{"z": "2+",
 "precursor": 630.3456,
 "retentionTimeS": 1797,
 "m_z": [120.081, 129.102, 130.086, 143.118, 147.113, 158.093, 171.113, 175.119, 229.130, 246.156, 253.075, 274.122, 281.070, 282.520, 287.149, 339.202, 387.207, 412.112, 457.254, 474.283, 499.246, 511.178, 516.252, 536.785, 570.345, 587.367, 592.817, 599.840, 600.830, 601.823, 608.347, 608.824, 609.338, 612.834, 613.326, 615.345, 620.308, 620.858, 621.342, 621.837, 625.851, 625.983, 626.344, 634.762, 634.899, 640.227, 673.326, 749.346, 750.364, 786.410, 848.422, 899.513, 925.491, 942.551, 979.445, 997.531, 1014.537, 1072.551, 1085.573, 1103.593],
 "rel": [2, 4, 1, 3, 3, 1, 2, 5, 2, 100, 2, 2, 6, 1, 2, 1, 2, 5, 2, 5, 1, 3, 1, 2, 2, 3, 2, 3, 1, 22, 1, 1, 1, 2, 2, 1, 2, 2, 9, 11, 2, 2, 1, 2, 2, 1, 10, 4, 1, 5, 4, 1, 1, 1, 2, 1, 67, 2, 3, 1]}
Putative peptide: AVFRLPSQDAR (confidence 0.99)
Modified residues: none
Elemental formula: C55H90N18O16
Share of listed intensity explained: 70%
Backbone bonds with an ion: 6 of 10
Residues whose order the peaks leave open: A1-V2, F3-R4, P6-Q8
Matched peaks:
y1 +R 175.119
y2 +A 246.156
y6 673.326
y7 +L 786.410
b2 +AV 171.113
b4 +FR 474.283
b5 +L 587.367
b8 +PSQ 899.513
b9 +D 1014.537
b10 +A 1085.573
y1-NH3 158.093
y2-NH3 229.130
y8-NH3 925.491
y9-NH3 1072.551
y9-NH3²⁺ 536.785
b4-NH3 457.254
b5-NH3 570.345
a2 143.118
precursor-H2O²⁺ 621.342
precursor-NH3²⁺ 621.837
imm F 120.081

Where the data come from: Conditions of this sample: run type: standard. Precursor fragmentation: HCD. Material: synthetic peptides.